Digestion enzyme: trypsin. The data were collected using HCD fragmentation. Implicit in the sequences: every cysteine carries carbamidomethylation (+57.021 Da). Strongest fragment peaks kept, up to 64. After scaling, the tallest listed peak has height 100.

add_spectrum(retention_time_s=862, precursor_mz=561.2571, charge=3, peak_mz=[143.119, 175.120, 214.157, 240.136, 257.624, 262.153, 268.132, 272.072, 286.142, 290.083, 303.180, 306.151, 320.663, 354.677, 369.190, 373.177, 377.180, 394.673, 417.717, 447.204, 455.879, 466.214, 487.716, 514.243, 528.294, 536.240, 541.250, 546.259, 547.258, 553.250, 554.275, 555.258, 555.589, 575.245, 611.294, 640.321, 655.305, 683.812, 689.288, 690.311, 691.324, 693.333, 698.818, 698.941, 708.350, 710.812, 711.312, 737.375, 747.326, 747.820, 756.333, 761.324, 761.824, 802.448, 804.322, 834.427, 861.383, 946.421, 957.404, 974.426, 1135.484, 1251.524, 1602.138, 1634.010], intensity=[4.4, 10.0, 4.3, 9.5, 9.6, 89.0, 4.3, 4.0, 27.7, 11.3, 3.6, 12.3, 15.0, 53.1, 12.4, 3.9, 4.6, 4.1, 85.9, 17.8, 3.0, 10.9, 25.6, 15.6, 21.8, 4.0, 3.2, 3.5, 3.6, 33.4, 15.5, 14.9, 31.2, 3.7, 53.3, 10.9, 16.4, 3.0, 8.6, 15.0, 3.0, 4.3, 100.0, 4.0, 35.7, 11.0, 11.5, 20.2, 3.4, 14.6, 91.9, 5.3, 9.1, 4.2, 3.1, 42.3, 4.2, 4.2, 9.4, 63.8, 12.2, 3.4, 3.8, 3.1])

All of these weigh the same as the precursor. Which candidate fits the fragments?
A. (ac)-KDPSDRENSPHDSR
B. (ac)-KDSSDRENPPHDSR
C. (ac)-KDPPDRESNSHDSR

B
The counts of b and y ions that match are 12 for A, 19 for B and 10 for C.

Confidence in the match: 99%
Labelled peaks: 698.82 (y12++), 756.33 (y13++), 262.15 (y2), 974.43 (b8), 611.29 (y5), 354.68 (y6++), 708.35 (y6), 555.59 (precursor-NH3+++), 286.14 (b2), 487.72 (b8++), 447.20 (internal-PPHD), 655.31 (y11++), 514.24 (y4), 554.28 (y9++), 690.31 (y12-NH3++), 555.26 (precursor-H2O+++), 747.82 (y13-NH3++), 306.15 (y5++), 711.31 (b12++ 13C), 710.81 (b12++), 466.21 (y12+++), 175.12 (y1), 257.62 (y4++), 957.40 (b8-NH3), 377.18 (y3), 143.12 (a1), 268.13 (b2-H2O), 536.24 (b9++), 373.18 (b3), 747.33 (y13-H2O++), 691.32 (y6-NH3)